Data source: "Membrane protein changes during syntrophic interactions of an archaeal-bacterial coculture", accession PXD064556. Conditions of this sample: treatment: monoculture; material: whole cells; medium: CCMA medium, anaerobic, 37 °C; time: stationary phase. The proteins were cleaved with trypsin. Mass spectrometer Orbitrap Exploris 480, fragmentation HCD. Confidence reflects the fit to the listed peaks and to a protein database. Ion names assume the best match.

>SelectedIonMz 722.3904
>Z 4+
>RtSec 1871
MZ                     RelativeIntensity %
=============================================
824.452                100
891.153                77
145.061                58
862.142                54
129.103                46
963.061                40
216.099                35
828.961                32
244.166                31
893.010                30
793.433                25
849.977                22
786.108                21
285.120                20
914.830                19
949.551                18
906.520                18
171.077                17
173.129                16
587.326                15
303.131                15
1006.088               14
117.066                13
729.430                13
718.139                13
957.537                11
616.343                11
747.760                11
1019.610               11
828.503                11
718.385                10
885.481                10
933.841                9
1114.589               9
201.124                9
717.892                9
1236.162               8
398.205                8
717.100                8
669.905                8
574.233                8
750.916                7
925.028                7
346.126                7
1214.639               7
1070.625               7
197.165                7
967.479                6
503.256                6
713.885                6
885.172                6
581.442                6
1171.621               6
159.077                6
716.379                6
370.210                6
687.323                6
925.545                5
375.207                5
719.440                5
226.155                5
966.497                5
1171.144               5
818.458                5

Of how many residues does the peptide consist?
27 residues in total.

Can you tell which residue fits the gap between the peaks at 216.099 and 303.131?
Observed 87.032, residue mass 87.032, matched to serine (S).

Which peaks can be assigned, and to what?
{"117.066": "a2", "129.103": "y1-18", "145.061": "b2", "159.077": "internal-AS", "173.129": "internal-SI-28", "201.124": "internal-SI", "216.099": "b3", "226.155": "y2-18", "244.166": "y2", "285.120": "b4-18", "303.131": "b4", "346.126": "internal-DTE", "375.207": "y3", "398.205": "b5-18", "587.326": "y10(2+)", "717.892": "prec-18(4+)", "718.139": "prec-18(4+) isotope", "718.385": "prec-18(4+) 2nd isotope", "747.760": "y20(3+)", "750.916": "y13(2+)", "786.108": "y21(3+)", "824.452": "y22(3+)", "828.961": "y15(2+)", "862.142": "y23(3+)", "891.153": "y24(3+)", "893.010": "y16(2+)", "914.830": "y25(3+)", "933.841": "y26(3+)", "949.551": "y17(2+)", "1006.088": "y18(2+)", "1070.625": "y19(2+)", "1236.162": "y22(2+)"}

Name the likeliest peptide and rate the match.
SGASIDDTELIKGVLVDKERVSAQMPK (very strong, 99%)
Likely interfering peptide: KILLLGSGELGKEVIIEAQR [z=3] - y4 503.256, b5 581.442, y5 616.343, y6 729.430, y8 957.537